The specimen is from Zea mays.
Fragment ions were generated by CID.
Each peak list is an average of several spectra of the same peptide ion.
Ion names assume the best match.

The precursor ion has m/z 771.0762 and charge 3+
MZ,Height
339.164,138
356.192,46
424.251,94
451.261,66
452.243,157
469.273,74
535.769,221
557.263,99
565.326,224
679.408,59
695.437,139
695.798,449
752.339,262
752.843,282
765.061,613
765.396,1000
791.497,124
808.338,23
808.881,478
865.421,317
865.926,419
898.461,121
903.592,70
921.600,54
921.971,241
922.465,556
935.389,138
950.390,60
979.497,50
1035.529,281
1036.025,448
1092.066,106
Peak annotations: 950.390: y9, 695.798: y13++, 752.339: y14++ +L, 808.881: y15++ +L, 865.421: y16++ +I, 921.971: y17++ +L, 1035.529: y20++ +GGL, 1092.066: y21++ +L, 356.192: b4, 469.273: b5 +L, 695.437: b7 +LI, 921.600: b9 +LL, 339.164: b4-NH3, 451.261: b5-H2O, 452.243: b5-NH3, 565.326: b6-NH3, 791.497: b8-NH3, 903.592: b9-H2O, 765.061: precursor-H2O+++, 765.396: precursor-NH3+++, 752.843: y14++ isotope, 865.926: y16++ isotope, 1036.025: y20++ isotope
ID: QLGGLLILLPTNQGDKDSADDK
Match probability: 0.90
Competing matches: none found
Modified residues: none
Formula: C99H167N27O36
Theoretical neutral mass: 2310.2067 Da
Share of listed intensity explained: 82%
Bonds covered: 9 of 21